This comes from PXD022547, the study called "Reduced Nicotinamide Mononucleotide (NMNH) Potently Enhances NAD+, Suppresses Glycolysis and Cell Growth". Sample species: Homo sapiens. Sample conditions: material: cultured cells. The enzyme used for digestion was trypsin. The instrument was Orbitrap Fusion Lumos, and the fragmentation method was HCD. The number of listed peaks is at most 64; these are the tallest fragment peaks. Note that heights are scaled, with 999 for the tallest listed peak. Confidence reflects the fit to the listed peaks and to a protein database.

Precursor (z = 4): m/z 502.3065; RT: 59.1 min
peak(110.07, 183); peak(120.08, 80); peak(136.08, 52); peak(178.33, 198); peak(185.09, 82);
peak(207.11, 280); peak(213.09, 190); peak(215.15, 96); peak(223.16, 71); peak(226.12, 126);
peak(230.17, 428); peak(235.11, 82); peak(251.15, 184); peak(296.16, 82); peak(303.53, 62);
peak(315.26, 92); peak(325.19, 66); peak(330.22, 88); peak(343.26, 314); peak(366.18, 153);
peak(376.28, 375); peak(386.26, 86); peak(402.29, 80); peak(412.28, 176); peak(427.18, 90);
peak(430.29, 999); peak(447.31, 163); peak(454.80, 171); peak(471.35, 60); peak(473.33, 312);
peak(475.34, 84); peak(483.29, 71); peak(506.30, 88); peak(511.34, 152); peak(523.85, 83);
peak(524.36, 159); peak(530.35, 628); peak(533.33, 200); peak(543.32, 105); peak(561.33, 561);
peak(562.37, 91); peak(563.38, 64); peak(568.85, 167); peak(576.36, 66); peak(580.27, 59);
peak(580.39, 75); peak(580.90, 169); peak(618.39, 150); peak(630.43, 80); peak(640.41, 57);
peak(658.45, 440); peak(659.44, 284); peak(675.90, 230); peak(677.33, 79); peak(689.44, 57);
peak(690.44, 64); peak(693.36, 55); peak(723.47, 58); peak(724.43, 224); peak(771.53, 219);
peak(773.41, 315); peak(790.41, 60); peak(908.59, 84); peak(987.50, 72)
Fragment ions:
376.28  y1+ +K[TMT6plex]
447.31  y2+ +A
576.36  y3+ +E
689.44  y4+ +L
523.85  y5++ +K[TMT6plex]
580.39  y6++ +L
235.11  b2+ +SF
430.29  y2-NH3+
207.11  a2+
120.08  Imm-F
230.17  cleaved tag
Best hit: SFLSQGQVLK[TMT6plex]LEAK[TMT6plex] [very high, 99%]
Chemical formula: C86[13C]8H158N20[15N]2O25 | Calculated mass: 2005.1978 Da | Precursor mass error: -0.4 ppm | Cleavages seen: 7 of 13 | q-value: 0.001 | Source protein: ATP synthase peripheral stalk subunit OSCP, mitochondrial (ATP5PO, P48047) | Species: Homo sapiens | Neutral mass: 2005.197 Da | Residues the ladder does not order: S1-F2, L3-V8